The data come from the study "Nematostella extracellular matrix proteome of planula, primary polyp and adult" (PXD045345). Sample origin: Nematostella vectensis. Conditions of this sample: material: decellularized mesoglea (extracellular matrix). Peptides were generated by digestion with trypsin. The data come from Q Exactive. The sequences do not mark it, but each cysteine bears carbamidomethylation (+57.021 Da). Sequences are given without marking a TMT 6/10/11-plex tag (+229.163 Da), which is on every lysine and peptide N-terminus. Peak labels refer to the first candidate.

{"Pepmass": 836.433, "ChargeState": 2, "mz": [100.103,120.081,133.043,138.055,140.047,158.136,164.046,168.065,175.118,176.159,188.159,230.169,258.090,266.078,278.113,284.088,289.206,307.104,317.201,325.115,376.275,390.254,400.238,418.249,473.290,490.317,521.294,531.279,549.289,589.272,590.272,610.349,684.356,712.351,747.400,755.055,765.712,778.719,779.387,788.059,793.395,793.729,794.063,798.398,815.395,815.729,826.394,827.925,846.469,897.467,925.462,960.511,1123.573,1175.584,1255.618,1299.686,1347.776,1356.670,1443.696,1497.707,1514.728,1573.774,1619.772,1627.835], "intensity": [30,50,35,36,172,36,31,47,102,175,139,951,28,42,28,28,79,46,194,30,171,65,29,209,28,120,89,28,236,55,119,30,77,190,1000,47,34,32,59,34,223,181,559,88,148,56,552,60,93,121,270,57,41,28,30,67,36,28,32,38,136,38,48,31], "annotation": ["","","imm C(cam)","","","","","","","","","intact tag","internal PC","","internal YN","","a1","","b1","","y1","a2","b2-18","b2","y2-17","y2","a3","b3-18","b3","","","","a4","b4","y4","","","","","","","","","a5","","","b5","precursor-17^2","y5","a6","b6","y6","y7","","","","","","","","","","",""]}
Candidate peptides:
1) STMYNVPCNK (confidence 99%)
Elemental formula: C66[13C]8H120N16[15N]2O21S2
Monoisotopic mass: 1670.8526 Da
Share of listed intensity explained: 61%
Source protein: Protein transport protein Sec24C (NEMVEDRAFT_v1g103120, A7S3D9)
Measured neutral mass: 1670.851 Da